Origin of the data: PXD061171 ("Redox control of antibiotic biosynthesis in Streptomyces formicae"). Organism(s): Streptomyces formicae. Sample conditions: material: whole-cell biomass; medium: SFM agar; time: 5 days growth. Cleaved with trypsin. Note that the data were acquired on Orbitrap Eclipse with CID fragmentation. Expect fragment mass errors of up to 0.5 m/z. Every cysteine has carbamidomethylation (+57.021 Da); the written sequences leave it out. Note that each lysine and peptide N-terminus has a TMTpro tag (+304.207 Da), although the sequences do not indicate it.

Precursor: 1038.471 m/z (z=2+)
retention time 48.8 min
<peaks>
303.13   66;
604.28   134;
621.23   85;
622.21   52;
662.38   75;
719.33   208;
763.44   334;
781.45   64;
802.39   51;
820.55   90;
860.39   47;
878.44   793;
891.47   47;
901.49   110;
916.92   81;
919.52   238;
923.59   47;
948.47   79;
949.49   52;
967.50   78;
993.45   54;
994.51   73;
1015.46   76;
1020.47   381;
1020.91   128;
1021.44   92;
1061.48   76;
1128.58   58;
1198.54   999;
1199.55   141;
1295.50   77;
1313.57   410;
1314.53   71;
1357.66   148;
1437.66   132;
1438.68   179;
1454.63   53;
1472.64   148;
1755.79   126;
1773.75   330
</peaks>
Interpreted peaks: y2+ +QR at 303.13; y4+ +WD at 604.28; y5+ +D at 719.33; y7+ +GD at 891.47; y8+ +G at 948.47; y9+ +L at 1061.48; y10+ +H at 1198.54; y11+ +N(+0.98) at 1313.57; b5+ at 763.44; b6+ +N(+0.98) at 878.44; b7+ +H at 1015.46; b8+ +L at 1128.58; b11+ +GGD at 1357.66; b12+ +D at 1472.64; b14+ +WD at 1773.75; y11-H2O+ at 1295.50; b6-H2O+ at 860.39; b12-H2O+ at 1454.63; b14-H2O+ at 1755.79; y8+ M+1 at 949.49; y10+ M+1 at 1199.55; y11+ M+1 at 1314.53
Sequence: ATNGDN(+0.98)HLGGDDWDQR
Posterior probability: 0.99
Alternative assignments: none
Mods: deamidation on N6
Formula: C79[13C]7H127N25[15N]2O33
Bonds covered: 8 of 15
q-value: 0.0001
From protein: Chaperone protein DnaK (dnaK, A0ABY3WCL9)
Precursor neutral mass: 2074.927 Da
Order taken from the database: A1-D5, G10-D11, W13-D14, Q15-R16